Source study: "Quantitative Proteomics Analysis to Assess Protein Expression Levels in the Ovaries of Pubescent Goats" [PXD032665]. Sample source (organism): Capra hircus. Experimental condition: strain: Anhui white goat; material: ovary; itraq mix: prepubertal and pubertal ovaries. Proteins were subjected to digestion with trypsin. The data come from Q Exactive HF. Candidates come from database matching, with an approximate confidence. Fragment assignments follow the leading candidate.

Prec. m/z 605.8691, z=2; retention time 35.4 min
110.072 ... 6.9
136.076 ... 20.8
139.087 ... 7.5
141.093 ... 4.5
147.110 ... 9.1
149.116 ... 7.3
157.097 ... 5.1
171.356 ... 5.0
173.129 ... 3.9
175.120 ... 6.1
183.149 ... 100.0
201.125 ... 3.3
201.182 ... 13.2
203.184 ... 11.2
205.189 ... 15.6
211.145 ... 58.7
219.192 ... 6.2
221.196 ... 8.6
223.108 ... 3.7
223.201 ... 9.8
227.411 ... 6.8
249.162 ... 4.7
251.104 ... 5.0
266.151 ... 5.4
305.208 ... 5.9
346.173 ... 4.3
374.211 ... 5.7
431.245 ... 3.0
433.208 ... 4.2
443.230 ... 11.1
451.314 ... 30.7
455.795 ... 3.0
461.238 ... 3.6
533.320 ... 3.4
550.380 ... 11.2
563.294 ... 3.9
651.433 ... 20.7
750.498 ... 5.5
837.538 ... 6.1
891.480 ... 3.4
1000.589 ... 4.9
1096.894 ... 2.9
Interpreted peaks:
136.076 → imm Y
173.129 → internal-VT-CO
183.149 → a2
201.125 → internal-VT
211.145 → b2
223.108 → internal-YS-CO
251.104 → internal-YS
374.211 → b3
443.230 → b4-H2O
451.314 → y1
461.238 → b4
550.380 → y2
651.433 → y3
750.498 → y4
837.538 → y5
1000.589 → y6
Proposed sequence: PLYSVTVK(itraq8), near certain, 99%
Modified residues: an iTRAQ 8-plex tag on K8; Molecular formula: C50[13C]7H95N12[15N]O15; Calculated mass: 1209.7276 Da; Precursor error: -3.2 ppm; Intensity explained: 64%; Cleavages seen: 6 of 7; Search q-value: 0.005; Precursor neutral mass: 1209.724 Da